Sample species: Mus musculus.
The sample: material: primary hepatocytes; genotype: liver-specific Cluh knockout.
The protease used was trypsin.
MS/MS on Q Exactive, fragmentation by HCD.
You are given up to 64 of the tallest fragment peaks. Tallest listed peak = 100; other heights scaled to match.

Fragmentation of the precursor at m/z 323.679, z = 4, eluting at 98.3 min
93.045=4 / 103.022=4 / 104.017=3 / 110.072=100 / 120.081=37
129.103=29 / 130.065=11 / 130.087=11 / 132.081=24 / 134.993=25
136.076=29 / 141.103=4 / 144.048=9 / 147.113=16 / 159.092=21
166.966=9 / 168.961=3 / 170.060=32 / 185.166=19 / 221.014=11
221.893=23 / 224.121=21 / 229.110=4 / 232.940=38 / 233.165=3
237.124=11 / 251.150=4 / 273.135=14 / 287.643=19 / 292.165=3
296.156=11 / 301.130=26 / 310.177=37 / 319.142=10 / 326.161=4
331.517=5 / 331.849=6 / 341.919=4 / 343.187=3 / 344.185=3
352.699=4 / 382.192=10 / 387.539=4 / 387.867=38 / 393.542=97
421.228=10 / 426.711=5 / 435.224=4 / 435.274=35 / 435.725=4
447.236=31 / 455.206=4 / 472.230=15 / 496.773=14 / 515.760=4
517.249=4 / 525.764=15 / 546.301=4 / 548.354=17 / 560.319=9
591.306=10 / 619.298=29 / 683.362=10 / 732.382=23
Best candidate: LWREFLHYK
Estimated confidence: 99%
Modified residues: none; Elemental formula: C64H90N16O13; Calculated monoisotopic mass: 1290.6873 Da; Share of listed intensity explained: 56%; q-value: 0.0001; From protein: Alpha-2-macroglobulin receptor-associated protein (Lrpap1, P55302); Species: Mus musculus; Observed mass: 1290.687 Da
Annotated peaks:
110.072,imm. H
393.542,y8 3+
120.081,imm. F
310.177,y2
447.236,y3
136.076,imm. Y
129.103,y1-H2O
619.298,int WREF
301.130,int HY
732.382,b5
159.092,imm. W
224.121,y3 2+
147.113,y1
472.230,int WRE
273.135,int HY-CO
496.773,y7 2+
130.087,y1-NH3
560.319,y4
331.849,y7 3+ isotope
331.517,y7 3+
546.301,int REFL
251.150,int LH
343.187,int WR
292.165,y2-H2O